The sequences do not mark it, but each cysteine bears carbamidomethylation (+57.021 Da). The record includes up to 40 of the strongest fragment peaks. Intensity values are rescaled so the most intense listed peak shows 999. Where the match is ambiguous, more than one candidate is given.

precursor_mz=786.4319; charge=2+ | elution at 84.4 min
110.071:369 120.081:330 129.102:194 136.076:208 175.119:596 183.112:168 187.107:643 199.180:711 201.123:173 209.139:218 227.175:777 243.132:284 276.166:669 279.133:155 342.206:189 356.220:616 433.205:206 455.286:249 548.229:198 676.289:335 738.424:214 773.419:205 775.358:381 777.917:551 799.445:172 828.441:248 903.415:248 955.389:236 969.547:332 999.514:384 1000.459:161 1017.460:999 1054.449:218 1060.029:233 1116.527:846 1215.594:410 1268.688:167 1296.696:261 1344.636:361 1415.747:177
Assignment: RFVAVPEGIPTETR
Match confidence: secure
Modified residues: none
Theoretical neutral mass: 1570.8467 Da
Precursor error: +1.6 ppm
Matched intensity: 27%
Backbone bonds with an ion: 7 of 13
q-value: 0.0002
From protein: Leucine-rich repeat and immunoglobulin-like domain-containing nogo receptor-interacting protein 1 (Lingo1, Q9D1T0)
Location: 55-68
Measured neutral mass: 1570.849 Da
Residues the ladder does not order: V3-V5, P6-E7, G8-I9, P10-E12
Peak labels:
120.081 → imm(F)
175.119 → y1
276.166 → y2
773.419 → y7
777.917 → parent-17^2
799.445 → b7
969.547 → b9
999.514 → y9
1268.688 → y12
1296.696 → b12
1415.747 → y13
Another precursor seems to contribute: ILEVVNQVQDEER [z=2] - b2 227.175, b3 356.220, y3 433.205, b4 455.286, y4 548.229, y5 676.289, y6 775.358, y7 903.415, y8 1017.460, y9 1116.527, y10 1215.594, y11 1344.636

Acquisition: Derived from Mus musculus. Enzyme used for proteolysis: trypsin. Fragmentation: HCD; instrument: Q Exactive Plus.